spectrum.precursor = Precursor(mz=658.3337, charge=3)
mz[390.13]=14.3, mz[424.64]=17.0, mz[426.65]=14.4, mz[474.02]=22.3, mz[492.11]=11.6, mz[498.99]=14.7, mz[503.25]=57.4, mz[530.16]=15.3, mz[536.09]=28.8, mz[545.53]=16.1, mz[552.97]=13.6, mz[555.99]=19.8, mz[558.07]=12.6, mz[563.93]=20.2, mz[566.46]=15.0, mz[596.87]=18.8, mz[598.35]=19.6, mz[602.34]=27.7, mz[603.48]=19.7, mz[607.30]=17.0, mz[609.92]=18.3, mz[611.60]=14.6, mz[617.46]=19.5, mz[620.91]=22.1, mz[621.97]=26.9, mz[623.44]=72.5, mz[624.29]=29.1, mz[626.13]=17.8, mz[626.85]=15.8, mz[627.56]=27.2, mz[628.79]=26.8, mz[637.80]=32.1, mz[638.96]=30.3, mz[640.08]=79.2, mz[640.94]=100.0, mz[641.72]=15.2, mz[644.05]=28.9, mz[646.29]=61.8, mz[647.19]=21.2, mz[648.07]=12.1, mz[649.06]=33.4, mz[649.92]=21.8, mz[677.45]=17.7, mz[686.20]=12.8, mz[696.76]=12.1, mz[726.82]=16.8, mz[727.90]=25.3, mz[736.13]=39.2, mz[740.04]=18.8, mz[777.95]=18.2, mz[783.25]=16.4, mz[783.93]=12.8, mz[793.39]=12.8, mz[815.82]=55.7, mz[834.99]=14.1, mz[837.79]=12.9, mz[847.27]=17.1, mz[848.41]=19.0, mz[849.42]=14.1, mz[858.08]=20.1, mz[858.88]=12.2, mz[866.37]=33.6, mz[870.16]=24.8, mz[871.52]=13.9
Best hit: IQYLHNDLENMVLNTR - 95%
Modifications: none
Elemental formula: C85H137N25O27S
Precursor error: -2.2 ppm
Explained intensity: 15%
Backbone bonds with an ion: 6 of 15
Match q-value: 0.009
From protein: Uncharacterized protein (PIBRA_LOCUS5245, A0A9P0TDL4)
Protein positions: 160-175
Fragment annotation:
* 390.13 = y3 +NTR
* 503.25 = y4 +L
* 602.34 = y5 +V
* 545.53 = y9(2+)
* 866.37 = y14(2+)
* 563.93 = b9(2+)
* 736.13 = b12(2+) +NMV
* 620.91 = b10(2+) or y15(3+)

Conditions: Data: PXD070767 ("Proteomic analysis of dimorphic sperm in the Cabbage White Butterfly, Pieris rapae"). Sample from Pieris rapae rapae. Sample conditions: health: wild-caught adult male. Proteolytic enzyme: trypsin. Acquisition details: instrument Orbitrap Fusion Lumos, fragmentation CID. Fragment tolerance: 0.5 m/z.